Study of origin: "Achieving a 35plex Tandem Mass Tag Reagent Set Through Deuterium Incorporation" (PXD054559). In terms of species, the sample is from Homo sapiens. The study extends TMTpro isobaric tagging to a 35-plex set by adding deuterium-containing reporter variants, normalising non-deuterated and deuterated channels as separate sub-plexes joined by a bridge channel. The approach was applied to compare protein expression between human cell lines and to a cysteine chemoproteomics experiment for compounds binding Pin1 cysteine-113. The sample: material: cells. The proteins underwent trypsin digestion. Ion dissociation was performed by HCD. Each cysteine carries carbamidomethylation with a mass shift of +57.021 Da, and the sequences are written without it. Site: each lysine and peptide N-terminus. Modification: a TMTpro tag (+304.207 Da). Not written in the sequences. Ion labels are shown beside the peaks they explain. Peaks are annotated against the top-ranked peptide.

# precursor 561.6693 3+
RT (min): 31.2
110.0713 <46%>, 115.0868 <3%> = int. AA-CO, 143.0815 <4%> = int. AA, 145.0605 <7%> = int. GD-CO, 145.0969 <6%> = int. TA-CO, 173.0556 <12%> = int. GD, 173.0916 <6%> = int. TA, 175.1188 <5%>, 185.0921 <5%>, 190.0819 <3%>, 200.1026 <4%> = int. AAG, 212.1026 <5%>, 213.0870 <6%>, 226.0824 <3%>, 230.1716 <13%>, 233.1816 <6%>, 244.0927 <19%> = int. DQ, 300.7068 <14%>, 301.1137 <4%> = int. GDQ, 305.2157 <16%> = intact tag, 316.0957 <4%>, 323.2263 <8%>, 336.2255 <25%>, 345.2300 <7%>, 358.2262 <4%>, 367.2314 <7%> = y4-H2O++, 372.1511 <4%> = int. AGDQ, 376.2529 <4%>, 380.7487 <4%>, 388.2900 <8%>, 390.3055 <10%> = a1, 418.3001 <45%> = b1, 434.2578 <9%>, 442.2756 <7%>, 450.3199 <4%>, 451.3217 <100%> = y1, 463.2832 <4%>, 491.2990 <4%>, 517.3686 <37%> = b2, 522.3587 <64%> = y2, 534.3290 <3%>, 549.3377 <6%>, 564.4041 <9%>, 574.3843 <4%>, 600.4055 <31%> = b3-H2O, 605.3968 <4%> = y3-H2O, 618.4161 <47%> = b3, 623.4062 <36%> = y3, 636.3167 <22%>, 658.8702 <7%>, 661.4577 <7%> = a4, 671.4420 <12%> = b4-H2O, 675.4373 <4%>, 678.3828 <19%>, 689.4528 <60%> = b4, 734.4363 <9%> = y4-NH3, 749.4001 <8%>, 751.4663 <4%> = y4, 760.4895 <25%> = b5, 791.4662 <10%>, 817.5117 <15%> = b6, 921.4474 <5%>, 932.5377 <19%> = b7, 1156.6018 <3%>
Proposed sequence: LVTAAGDQTAK
Chance of being right: 0.99
Other contenders: n/a
Calculated mass: 1681.9860 Da
Mass error: +0.1 ppm
Protein match: Denticleless protein homolog (DTL, Q9NZJ0)